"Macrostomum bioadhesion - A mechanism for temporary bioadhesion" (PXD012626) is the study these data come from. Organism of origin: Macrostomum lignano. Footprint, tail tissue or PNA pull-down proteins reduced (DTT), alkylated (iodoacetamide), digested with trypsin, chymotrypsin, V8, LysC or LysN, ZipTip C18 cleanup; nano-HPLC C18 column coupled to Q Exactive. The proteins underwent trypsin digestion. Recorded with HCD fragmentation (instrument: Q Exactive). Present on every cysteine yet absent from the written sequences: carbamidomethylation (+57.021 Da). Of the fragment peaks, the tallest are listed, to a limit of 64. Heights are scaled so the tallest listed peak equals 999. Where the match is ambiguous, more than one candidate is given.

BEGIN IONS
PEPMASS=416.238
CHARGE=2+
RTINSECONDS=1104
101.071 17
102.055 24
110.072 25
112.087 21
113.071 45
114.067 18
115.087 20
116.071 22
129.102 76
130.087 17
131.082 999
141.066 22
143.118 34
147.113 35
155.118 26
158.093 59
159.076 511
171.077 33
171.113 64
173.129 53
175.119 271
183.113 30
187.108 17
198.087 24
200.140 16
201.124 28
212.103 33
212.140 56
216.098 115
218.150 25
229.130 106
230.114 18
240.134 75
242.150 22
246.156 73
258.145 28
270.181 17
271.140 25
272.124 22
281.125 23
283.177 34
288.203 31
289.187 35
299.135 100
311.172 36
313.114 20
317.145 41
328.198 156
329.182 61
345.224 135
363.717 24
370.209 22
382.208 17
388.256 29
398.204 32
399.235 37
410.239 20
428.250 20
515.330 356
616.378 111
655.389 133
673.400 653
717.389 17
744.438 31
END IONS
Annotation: a2 (131.082); y7 (673.400); b2 (159.076); y5 (515.330); y1 (175.119); y3-NH3 (328.198); y3 (345.224); y7-H2O (655.389); b3 (216.098); y6 (616.378); y2-NH3 (229.130); b4-H2O (299.135); internal GTV-H2O (240.134); y2 (246.156); internal VA (171.113); internal AGTV (329.182); y1-NH3 (158.093); internal TV-CO (173.129); b4 (317.145); y4-NH3 (399.235); internal VA-CO (143.118); internal AGT-H2O (212.103); b5-H2O (398.204); y8 (744.438); internal TV-H2O (183.113); internal TV (201.124); internal GTV (258.145); y8-H2O++ (363.717); b3-H2O (198.087); internal AVA (242.150); b2-H2O (141.066); imm(R-NH3) (112.087); internal AGT (230.114); internal VAV (270.181)
First choice: SAGTVAVAR
P(correct): 99%
Also possible: none
Elemental formula: C34H62N12O12; Monoisotopic mass: 830.4610 Da; Share of listed intensity explained: 84%; Backbone bonds with an ion: 7 of 8; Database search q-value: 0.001; Order not shown by the fragments: V5-A6